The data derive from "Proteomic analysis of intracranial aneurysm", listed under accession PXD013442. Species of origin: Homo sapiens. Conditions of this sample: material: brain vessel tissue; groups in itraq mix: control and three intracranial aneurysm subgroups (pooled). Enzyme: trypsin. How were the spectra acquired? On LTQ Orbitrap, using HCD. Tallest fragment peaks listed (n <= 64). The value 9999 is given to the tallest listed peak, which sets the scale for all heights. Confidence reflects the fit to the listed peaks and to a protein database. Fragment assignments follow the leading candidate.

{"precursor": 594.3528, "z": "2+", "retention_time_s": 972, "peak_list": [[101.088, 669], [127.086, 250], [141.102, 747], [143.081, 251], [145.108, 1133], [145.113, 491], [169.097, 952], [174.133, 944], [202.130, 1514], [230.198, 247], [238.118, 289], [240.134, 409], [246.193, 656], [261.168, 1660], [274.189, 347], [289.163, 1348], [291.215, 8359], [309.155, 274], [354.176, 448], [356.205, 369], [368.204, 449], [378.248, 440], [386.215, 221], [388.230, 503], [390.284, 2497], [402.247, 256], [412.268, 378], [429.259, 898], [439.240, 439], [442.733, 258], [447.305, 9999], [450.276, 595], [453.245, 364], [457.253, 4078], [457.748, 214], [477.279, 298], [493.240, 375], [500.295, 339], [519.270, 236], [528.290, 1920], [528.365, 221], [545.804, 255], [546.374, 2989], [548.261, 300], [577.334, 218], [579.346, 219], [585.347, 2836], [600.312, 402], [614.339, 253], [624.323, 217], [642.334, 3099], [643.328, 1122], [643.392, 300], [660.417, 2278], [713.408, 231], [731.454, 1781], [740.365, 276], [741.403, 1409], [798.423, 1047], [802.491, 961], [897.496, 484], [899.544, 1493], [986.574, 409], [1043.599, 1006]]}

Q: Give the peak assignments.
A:
* 141.102 = PA-28 internal
* 143.081 = AA internal
* 145.108 = whole tag
* 169.097 = PA internal
* 174.133 = a1
* 202.130 = b1
* 240.134 = PAA internal
* 261.168 = a2
* 274.189 = y1-17
* 289.163 = b2
* 291.215 = y1
* 354.176 = PAAN internal
* 368.204 = b3-18
* 386.215 = b3
* 390.284 = y2
* 429.259 = a4
* 439.240 = b4-18
* 447.305 = y3
* 450.276 = y8^2
* 453.245 = PAANV internal
* 457.253 = b4
* 500.295 = a5
* 528.290 = b5
* 528.365 = y4-18
* 546.374 = y4
* 585.347 = precursor-18^2
* 614.339 = a6
* 624.323 = b6-18
* 642.334 = b6
* 643.392 = y5-17
* 660.417 = y5
* 713.408 = a7
* 731.454 = y6
* 741.403 = b7
* 798.423 = b8
* 802.491 = y7
* 897.496 = b9
* 899.544 = y8
* 986.574 = y9

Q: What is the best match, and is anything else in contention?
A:
* [iTRAQ4plex]-GSPAANVGVK[iTRAQ4plex]	confident, 99%